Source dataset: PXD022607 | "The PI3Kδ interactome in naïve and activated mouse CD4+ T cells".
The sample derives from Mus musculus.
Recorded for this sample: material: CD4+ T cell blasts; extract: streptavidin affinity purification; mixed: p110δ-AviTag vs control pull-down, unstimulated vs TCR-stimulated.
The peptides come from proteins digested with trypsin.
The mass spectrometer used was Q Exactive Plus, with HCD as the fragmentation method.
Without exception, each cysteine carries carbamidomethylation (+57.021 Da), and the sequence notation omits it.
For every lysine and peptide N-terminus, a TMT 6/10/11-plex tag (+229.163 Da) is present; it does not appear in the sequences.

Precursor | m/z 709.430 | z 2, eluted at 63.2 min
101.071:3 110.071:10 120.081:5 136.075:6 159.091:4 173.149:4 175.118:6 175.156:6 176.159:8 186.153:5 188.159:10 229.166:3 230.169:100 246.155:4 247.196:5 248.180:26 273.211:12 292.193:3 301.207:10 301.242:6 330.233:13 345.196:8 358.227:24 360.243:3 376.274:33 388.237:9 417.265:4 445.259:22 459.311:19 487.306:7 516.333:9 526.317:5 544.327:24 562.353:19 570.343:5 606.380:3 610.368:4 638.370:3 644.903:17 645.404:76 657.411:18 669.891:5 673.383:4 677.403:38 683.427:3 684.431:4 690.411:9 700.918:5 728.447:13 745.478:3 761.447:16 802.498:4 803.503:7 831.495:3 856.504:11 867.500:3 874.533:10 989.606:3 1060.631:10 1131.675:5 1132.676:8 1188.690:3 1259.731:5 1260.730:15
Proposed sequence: QSVIAQWK
ID confidence: confident
Modifications: only the fixed ones
Chemical formula: C60[13C]8H110N14[15N]2O16
Bonds covered: 7 of 7
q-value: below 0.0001
Protein: Fatty-acid amide hydrolase 1 (Faah, O08914)
Residues: 456-463
Taxon: Mus musculus
Measured neutral mass: 1416.845 Da
Fragment annotation: imm. Q at 101.07, imm. W at 159.09, tag ion at 230.17, a1 at 330.23, b1 at 358.23, y1 at 376.27, a2 at 417.27, b2 at 445.26, y6++ at 487.31, a3 at 516.33, b3-H2O at 526.32, b3 at 544.33, y2 at 562.35, b4 at 657.41, y3-NH3 at 673.38, y3 at 690.41, parent-NH3++ at 700.92, b5 at 728.45, y4 at 761.45, b6 at 856.50, y5 at 874.53, y7 at 1060.63